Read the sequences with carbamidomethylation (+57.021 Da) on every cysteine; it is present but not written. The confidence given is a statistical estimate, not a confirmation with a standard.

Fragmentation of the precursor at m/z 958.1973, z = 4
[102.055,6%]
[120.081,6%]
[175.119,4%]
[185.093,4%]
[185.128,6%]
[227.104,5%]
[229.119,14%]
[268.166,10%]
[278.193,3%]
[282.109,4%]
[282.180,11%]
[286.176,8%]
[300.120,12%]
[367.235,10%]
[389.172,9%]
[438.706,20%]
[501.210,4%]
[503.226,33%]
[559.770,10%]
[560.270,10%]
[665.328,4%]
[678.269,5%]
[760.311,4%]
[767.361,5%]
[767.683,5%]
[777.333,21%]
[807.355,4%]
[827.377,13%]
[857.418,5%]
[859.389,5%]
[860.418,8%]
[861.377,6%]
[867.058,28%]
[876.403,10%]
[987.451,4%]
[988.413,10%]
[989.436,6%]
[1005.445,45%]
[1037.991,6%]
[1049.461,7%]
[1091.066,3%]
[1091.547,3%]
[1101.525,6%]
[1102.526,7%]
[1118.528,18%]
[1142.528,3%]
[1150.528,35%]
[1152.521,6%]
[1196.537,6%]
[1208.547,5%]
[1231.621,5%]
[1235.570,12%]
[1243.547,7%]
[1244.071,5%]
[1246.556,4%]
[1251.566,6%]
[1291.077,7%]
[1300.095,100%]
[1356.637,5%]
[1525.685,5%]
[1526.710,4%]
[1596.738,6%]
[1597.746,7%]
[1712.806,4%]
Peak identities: 1596.738 -> y(13), 1150.528 -> y(19)^2, 767.361 -> y(19)^3, 1251.566 -> y(21)^2 +SD, 1300.095 -> y(22)^2 +P, 867.058 -> y(22)^3, 1356.637 -> y(23)^2 +L, 678.269 -> b(5), 777.333 -> b(6) +V, 876.403 -> b(7) +V, 1005.445 -> b(8) +E, 1118.528 -> b(9) +L, 1231.621 -> b(10) +L, 1291.077 -> y(22)-18^2, 501.210 -> b(4)-17, 760.311 -> b(6)-17, 988.413 -> b(8)-17, 185.093 -> PS internal, 227.104 -> PE internal, 229.119 -> VE internal, 282.109 -> PSD-18 internal, 300.120 -> PSD internal, 102.055 -> Imm-E, 120.081 -> Imm-F, 1597.746 -> y(13)+i
Peptide call: QQNFCVVELLPSDPEYNTVASKFN(+0.98)QTCSHFRI
Match probability: 0.45
Competing matches: QQNFCVVELLPSDPEYNTVASKFNQ(+0.98)TCSHFRI, probability 0.30; QQNFCVVELLPSDPEYN(+0.98)TVASKFNQTCSHFRI, probability 0.10

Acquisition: Species: Homo sapiens. Dissociation method: HCD.